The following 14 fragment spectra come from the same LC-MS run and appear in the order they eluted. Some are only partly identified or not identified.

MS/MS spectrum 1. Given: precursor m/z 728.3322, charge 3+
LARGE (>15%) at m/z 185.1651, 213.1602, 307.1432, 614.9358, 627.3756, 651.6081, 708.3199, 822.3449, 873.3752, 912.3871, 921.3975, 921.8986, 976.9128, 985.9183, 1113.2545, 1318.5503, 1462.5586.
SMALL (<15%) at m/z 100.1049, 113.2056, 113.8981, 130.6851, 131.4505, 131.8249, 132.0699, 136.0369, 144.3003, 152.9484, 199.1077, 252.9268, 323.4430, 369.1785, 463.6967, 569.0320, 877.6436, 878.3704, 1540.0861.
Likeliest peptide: VLEPTSTHESEHQSGAWC(cam)K
Confidence: 90%
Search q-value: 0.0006
Fragment matches:
185.1651  a2
199.1077  int PT
213.1602  b2
307.1432  y2
708.3199  y6
822.3449  y14^2
912.3871  y16-H2O^2
921.3975  y16^2
921.8986  y16^2 13C
976.9128  y17-H2O^2
985.9183  y17^2
1318.5503  y11

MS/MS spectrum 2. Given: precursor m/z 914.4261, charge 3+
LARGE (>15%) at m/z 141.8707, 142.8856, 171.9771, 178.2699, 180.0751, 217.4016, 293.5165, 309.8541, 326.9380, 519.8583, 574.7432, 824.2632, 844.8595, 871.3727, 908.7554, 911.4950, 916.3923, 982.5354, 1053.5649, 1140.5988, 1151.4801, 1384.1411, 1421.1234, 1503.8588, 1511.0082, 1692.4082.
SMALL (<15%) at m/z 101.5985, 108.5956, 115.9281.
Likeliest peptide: SRDESASETSTPSEHSAAPSPQVEVR
Confidence: 60%
Fragment matches:
844.8595  b16^2
871.3727  b17-H2O^2
908.7554  precursor-NH3^3
911.4950  y8
982.5354  y9
1053.5649  y10
1140.5988  y11
1151.4801  b11

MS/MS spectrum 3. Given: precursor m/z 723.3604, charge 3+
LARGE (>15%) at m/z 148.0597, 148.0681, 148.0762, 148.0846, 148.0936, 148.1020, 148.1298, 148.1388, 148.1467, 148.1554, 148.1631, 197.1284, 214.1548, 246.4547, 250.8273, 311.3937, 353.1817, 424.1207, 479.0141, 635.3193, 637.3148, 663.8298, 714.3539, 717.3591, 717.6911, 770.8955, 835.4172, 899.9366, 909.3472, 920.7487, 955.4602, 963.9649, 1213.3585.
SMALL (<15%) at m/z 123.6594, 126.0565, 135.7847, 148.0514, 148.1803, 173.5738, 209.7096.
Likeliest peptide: QIQEEITGNTEALSGRHER
Confidence: 90%
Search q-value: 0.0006
Fragment matches:
214.1548  a2
353.1817  b3-NH3
635.3193  y11^2
637.3148  y5-NH3
663.8298  y12^2
714.3539  y13^2
717.3591  precursor-H2O^3
717.6911  precursor-NH3^3
770.8955  y14^2
835.4172  y15^2
899.9366  y16^2
955.4602  y17-NH3^2
963.9649  y17^2

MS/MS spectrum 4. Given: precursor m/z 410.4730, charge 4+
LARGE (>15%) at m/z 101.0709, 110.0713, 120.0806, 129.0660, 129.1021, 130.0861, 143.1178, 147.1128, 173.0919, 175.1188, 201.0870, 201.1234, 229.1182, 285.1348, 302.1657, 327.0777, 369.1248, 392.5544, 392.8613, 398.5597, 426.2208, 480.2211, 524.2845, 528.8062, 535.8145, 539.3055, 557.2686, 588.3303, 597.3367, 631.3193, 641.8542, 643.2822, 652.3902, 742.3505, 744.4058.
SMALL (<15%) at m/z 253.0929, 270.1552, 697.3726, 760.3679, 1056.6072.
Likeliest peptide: GAVEPDRYVILGGHR
Confidence: 99%
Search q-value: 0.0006
Fragment matches:
101.0709  a2
110.0713  immonium H
129.0660  b2
175.1188  y1
201.1234  int VE-CO
229.1182  int VE
270.1552  y5^2
426.2208  y4
535.8145  y9^2
539.3055  y5
631.3193  int PDRYV
641.8542  y11^2
652.3902  y6
697.3726  y12-H2O^2
744.4058  int PDRYVI

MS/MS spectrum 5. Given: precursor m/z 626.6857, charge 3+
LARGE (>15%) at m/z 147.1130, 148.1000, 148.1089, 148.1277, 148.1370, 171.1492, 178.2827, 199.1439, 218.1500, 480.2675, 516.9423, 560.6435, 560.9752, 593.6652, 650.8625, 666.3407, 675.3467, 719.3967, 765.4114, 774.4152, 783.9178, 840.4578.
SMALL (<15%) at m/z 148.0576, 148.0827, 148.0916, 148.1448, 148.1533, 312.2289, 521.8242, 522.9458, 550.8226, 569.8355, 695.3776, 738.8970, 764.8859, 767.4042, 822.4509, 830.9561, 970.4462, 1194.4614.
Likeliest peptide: VVLEHEEVRAGAVSALAK
Confidence: 99%
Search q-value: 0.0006
Fragment matches:
147.1130  y1
171.1492  a2
199.1439  b2
218.1500  y2
312.2289  b3
521.8242  y11^2
522.9458  y15^3
560.6435  y16^3
560.9752  y16^3 13C
593.6652  y17^3
650.8625  y13^2
695.3776  b13^2
719.3967  y14^2
738.8970  b14^2
765.4114  b15-H2O^2
774.4152  b15^2
783.9178  y15^2
822.4509  b16-NH3^2
830.9561  b16^2
840.4578  y16^2

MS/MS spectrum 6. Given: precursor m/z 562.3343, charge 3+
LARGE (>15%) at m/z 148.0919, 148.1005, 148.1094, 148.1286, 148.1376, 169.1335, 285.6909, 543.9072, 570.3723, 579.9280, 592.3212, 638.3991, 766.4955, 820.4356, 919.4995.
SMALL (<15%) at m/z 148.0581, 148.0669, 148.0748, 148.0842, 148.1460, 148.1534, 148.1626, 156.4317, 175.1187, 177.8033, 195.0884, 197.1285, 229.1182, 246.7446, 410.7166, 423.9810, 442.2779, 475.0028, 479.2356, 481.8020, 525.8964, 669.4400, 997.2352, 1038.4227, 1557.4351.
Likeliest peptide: GHAVNLLDVPVPVARK
Confidence: 90%
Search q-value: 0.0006
Fragment matches:
169.1335  int VP-CO
195.0884  b2
197.1285  int VP
229.1182  int LD
285.6909  y5^2
410.7166  b8^2
479.2356  b5
570.3723  y5
592.3212  b6
669.4400  y6
766.4955  y7
820.4356  b8
919.4995  b9

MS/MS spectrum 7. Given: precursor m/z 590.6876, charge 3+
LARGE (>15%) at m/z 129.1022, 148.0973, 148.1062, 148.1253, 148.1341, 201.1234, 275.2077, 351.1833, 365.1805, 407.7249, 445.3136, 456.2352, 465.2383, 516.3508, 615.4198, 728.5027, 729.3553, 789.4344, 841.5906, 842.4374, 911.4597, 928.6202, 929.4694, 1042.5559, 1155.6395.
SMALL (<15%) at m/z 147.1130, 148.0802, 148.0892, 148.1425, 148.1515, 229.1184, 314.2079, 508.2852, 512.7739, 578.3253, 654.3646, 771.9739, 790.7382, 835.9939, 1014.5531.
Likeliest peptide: VEERNTISLLVAGLKK
Confidence: 99%
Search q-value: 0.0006
Fragment matches:
129.1022  y1-H2O
147.1130  y1
201.1234  a2
229.1184  b2
275.2077  y2
314.2079  int ISL
365.1805  b6^2
445.3136  y4
456.2352  b8-H2O^2
465.2383  b8^2
512.7739  b9-H2O^2
516.3508  y5
578.3253  b10^2
615.4198  y6
654.3646  b12-H2O^2
728.5027  y7
729.3553  b6
835.9939  y15^2
841.5906  y8
842.4374  b7
911.4597  b8-H2O
928.6202  y9
929.4694  b8
1014.5531  a9
1042.5559  b9
1155.6395  b10

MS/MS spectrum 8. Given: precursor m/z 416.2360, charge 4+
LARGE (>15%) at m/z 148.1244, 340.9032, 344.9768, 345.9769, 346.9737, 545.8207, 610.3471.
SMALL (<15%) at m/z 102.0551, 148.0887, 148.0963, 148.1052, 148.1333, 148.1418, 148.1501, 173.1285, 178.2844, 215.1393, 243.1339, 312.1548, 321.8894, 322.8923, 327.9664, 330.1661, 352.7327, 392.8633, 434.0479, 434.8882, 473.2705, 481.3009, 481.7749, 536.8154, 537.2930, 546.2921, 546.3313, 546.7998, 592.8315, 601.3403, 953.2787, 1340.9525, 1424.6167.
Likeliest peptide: IESLEEEIRFLRK
Confidence: 90%
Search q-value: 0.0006
Fragment matches:
102.0551  immonium E
215.1393  a2
243.1339  b2
312.1548  b3-H2O
330.1661  b3
481.3009  y7^2
536.8154  y8-H2O^2
545.8207  y8^2
601.3403  y9-H2O^2
610.3471  y9^2

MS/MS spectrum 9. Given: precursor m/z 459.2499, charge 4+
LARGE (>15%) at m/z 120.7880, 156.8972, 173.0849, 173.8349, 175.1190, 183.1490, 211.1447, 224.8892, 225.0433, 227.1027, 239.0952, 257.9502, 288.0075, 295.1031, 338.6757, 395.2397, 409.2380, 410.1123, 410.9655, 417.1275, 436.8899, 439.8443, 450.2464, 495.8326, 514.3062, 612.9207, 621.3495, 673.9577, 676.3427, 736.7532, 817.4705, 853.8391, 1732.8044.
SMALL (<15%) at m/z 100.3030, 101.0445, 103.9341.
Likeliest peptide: DLVRHPVPLMPEFQR
Confidence: 90%
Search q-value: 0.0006
Fragment matches:
175.1190  y1
183.1490  int PL-CO
211.1447  int PL
227.1027  int PE
338.6757  y5^2
409.2380  b7^2
450.2464  y3
514.3062  b9^2
621.3495  b5
676.3427  y5
817.4705  b7

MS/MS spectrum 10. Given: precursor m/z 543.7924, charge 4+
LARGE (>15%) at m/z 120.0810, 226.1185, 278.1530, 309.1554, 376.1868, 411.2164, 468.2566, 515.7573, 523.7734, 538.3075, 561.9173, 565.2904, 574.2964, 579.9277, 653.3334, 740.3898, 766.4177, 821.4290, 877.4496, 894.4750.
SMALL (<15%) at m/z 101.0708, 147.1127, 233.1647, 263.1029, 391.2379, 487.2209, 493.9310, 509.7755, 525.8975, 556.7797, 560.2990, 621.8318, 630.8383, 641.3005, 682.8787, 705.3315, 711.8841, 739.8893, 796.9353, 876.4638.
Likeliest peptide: VQTERPQPQTLQLDFLMK
Confidence: 90%
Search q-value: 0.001
Fragment matches:
101.0708  immonium Q
120.0810  immonium F
147.1127  y1
226.1185  int PQ
263.1029  int DF
278.1530  y2
376.1868  int LDF
391.2379  y3
411.2164  b7-H2O^2
523.7734  b9-H2O^2
538.3075  y4
574.2964  b10-H2O^2
630.8383  b11-H2O^2
653.3334  y5
766.4177  y6
821.4290  b7-H2O
876.4638  y7-H2O
877.4496  y7-NH3
894.4750  y7

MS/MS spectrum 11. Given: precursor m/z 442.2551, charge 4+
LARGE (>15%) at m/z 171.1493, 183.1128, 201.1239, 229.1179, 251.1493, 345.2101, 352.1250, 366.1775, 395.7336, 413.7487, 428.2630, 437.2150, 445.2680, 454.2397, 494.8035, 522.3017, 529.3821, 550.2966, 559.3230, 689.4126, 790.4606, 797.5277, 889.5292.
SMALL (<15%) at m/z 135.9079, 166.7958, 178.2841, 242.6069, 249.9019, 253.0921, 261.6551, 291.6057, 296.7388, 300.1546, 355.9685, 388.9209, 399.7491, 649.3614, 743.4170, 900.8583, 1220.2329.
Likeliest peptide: LHDAIVEVVTC(cam)LLRK
Confidence: 99%
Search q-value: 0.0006
Fragment matches:
183.1128  int VT-H2O
201.1239  int VT
229.1179  int VE
251.1493  b2
253.0921  int HD
300.1546  int DAI
345.2101  y5^2
366.1775  b3
395.7336  y6^2
437.2150  b4
445.2680  y7^2
494.8035  y8^2
522.3017  a5
529.3821  y4
550.2966  b5
559.3230  y9^2
649.3614  b6
689.4126  y5
790.4606  y6
889.5292  y7

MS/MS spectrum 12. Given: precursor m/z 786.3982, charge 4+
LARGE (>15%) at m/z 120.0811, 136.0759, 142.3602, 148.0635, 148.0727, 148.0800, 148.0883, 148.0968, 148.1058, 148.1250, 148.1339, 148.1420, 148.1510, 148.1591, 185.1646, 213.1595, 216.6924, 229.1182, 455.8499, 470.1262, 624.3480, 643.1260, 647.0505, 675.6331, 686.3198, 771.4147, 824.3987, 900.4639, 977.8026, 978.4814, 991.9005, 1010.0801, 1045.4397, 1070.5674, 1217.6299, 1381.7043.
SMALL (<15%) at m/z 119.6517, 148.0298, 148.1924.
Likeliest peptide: VLLDAVC(cam)NHLNLVEGDYFGLEFPDHKK
Confidence: 60%
Fragment matches:
120.0811  immonium F
136.0759  immonium Y
185.1646  a2
213.1595  b2
624.3480  y5
771.4147  b7
900.4639  y7
1070.5674  y9
1217.6299  y10

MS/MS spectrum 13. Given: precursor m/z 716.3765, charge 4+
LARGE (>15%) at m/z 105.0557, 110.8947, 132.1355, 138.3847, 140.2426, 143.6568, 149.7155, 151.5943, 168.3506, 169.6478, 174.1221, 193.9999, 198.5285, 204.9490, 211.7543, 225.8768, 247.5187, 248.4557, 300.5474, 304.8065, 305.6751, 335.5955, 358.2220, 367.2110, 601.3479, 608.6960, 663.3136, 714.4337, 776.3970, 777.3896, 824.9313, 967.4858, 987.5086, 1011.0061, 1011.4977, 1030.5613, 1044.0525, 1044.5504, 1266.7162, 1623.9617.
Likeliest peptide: RVTMILQSPSFREELEGLIQEQMK
Confidence: 90%
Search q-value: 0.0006
Fragment matches:
601.3479  b5
663.3136  y5
714.4337  b6
776.3970  y6
967.4858  y16^2
987.5086  b17^2
1011.0061  y17^2
1044.0525  b18^2
1044.5504  b18^2 13C

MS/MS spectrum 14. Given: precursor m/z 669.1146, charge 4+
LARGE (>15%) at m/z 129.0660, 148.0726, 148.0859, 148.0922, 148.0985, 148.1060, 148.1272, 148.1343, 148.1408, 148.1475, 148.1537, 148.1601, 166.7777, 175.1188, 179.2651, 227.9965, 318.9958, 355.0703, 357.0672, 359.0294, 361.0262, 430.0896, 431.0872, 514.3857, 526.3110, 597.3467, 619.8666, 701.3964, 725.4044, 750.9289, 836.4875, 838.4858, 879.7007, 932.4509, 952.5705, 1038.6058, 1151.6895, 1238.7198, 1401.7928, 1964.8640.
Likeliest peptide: GAAGEQLSFAAGLVYSLSLLQATLHR
Confidence: 90%
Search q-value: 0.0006
Fragment matches:
129.0660  b2
175.1188  y1
526.3110  y4
597.3467  y5
619.8666  y11^2
701.3964  y12^2
725.4044  y6
750.9289  y13^2
838.4858  y7
932.4509  b10
1038.6058  y9
1151.6895  y10
1238.7198  y11
1401.7928  y12

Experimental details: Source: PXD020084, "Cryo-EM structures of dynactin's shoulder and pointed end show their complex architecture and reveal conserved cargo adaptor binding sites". The analysed material came from Homo sapiens. Structural study of the dynactin complex combining cryo-EM with crosslinking mass spectrometry to build models of the shoulder and pointed end. Purified dynactin was crosslinked with BS3, digested, and crosslinked peptides were enriched by strong cation exchange and size exclusion chromatography fractionation before LC-MS/MS; crosslinks support subunit assignment. The sample: run type: fraction series; material: purified dynactin complex from brain; treatment: BS3 crosslinking; dose: 1.5 mM BS3; time: 2 hours crosslinking at 4 °C; extract: strong cation exchange crosslink enrichment; fraction: SCX fractions 20-21. Protease for the digest: trypsin. The mass spectrometer used for acquisition was Orbitrap Fusion Lumos.